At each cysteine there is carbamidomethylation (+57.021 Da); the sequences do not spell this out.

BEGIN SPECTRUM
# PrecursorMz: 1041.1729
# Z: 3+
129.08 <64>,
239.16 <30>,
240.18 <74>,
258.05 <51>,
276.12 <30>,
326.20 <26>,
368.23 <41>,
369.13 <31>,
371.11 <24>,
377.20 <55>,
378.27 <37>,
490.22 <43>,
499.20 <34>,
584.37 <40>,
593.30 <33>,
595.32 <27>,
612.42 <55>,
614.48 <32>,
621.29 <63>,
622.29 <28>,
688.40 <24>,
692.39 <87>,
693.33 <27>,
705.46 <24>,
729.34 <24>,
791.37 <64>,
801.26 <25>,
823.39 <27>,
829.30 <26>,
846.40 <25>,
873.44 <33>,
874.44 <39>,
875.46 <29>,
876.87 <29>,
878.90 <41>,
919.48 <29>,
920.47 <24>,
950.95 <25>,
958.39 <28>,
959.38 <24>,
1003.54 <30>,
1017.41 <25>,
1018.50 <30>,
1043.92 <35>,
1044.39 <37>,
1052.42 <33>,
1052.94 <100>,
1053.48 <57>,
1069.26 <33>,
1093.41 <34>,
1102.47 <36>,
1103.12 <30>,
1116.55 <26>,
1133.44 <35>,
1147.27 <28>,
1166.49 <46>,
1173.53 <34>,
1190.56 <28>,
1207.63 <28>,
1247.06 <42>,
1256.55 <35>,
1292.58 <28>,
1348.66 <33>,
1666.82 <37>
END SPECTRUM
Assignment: KQEIIGEYQTHETDTGSADVQVAMLTEK
Estimated confidence: 99%
Not ruled out: none in contention
Modified residues: none; Elemental formula: C132H213N35O50S; Calculated mass: 3120.4921 Da; Precursor error: +1.5 ppm; Intensity explained: 45%; Bond coverage: 14 of 27; Source protein: Small ribosomal subunit protein uS15 (rpsO, Q11A13); Position in protein: 8-35; Species: Trichodesmium erythraeum; Neutral mass: 3120.497 Da
Annotated peaks: b19++ 1052.94, y6 692.39, y1-H2O or b2++ 129.08, y7 791.37, y5 621.29, b5 612.42, y3 377.20, b21++ 1166.49, y4 490.22, b20++ 1102.47, y10 1133.44, b10-NH3 1173.53, b4 499.20, y13 1348.66, y9 1018.50, b2-H2O 239.16, y2 276.12, y8 919.48, b10 1190.56, y5 iso1 622.29, y6 iso1 693.33, b5-NH3 595.32, y10-NH3 1116.55, b6-H2O++ 326.20, y19++ 1017.41

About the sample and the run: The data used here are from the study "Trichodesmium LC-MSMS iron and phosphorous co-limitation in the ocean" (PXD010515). This one is from Trichodesmium erythraeum IMS101. Sample details: strain: IMS101. The peptides result from digestion with trypsin. What were the spectra measured on? Orbitrap Fusion. Fragment masses are of low resolution, good to about 0.5 m/z.